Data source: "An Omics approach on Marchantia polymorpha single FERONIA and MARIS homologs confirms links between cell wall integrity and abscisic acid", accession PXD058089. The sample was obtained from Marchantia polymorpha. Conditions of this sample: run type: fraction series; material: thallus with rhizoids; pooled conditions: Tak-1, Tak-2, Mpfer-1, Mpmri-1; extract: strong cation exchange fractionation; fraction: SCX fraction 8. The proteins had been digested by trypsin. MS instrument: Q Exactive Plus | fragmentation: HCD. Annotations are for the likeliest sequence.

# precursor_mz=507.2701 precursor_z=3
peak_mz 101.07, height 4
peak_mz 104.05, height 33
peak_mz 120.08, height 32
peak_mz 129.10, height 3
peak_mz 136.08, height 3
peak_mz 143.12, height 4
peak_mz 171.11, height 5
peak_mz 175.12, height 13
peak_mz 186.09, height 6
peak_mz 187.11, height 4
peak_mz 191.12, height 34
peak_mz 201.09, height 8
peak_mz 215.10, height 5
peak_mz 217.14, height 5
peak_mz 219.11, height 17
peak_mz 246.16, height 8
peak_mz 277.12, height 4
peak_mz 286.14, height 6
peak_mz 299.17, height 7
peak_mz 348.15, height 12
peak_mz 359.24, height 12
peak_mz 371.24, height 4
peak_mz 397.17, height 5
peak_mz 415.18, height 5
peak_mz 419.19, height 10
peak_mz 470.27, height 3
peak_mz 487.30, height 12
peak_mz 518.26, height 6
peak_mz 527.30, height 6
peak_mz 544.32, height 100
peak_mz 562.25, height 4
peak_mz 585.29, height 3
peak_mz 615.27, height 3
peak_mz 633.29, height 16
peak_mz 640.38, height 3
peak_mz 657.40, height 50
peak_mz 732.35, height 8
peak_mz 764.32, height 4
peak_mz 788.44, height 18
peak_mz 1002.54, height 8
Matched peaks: 175.12 [y1 +R], 246.16 [y2 +A], 359.24 [y3 +L], 487.30 [y4 +Q], 544.32 [y5 +G], 657.40 [y6 +L], 788.44 [y7 +M], 1002.54 [y9 +DV], 219.11 [b2 +AF], 348.15 [b3 +E], 419.19 [b4 +A], 518.26 [b5 +V], 633.29 [b6 +D], 732.35 [b7 +V], 470.27 [y4-NH3], 527.30 [y5-NH3], 640.38 [y6-NH3], 615.27 [b6-H2O], 191.12 [a2], 143.12 [int AV-CO], 171.11 [int AV], 186.09 [int GQ], 187.11 [int VD-CO], 201.09 [int EA], 215.10 [int VD], 277.12 [int FE], 286.14 [int AVD], 299.17 [int LGQ], 415.18 [int EAVD], 101.07 [imm(Q)], 104.05 [imm(M)], 120.08 [imm(F)]
Suggested sequence: AFEAVDVMLGQLAR (confident)
Formula: C67H110N18O20S | Theoretical neutral mass: 1518.7864 Da | Intensity explained: 94% | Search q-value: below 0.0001 | Organism: Marchantia polymorpha | Precursor neutral mass: 1518.788 Da | Stretches of unproven order: A1-F2